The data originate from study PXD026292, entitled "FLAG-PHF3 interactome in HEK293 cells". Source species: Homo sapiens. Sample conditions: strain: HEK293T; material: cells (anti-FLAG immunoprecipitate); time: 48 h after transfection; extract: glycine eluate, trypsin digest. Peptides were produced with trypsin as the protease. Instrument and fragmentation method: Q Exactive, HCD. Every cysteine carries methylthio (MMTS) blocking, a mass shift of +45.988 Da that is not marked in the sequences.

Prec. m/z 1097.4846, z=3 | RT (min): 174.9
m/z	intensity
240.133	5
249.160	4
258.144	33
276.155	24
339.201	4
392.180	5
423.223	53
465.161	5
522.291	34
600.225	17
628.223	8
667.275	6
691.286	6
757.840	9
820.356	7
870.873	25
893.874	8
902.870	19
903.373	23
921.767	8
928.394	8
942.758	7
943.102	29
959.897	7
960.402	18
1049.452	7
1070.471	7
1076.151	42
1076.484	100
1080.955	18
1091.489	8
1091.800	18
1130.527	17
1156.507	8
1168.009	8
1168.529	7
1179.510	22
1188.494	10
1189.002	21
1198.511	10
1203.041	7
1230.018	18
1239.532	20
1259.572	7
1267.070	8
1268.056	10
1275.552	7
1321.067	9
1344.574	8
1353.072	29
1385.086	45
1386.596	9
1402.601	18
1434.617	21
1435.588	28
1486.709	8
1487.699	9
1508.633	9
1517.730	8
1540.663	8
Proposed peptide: GYEDYLQSPLQPLM(ox)DNLESQTYEVFEK plus a calcium ion in place of two protons (+37.947 Da), site not determined
Posterior probability: 0.40
Lower-ranked matches: other (confidence 0.60)
Observed mass: 3289.432 Da
Fragment assignments: [(258.144, "y2-H2O"), (276.155, "y2"), (339.201, "internal PLQ"), (392.180, "internal DYL"), (423.223, "y3"), (465.161, "b4"), (522.291, "y4"), (600.225, "a5"), (628.223, "b5"), (820.356, "y13++"), (893.874, "y14++"), (1076.151, "prec-CH4SO+++"), (1076.484, "prec-CH4SO+++ iso1"), (1091.489, "prec-H2O+++"), (1091.800, "prec-NH3+++"), (1130.527, "y9"), (1168.009, "y19++"), (1203.041, "y20-NH3++"), (1259.572, "y10"), (1267.070, "y21-NH3++"), (1275.552, "y21++"), (1486.709, "y12"), (1487.699, "b13-NH3")]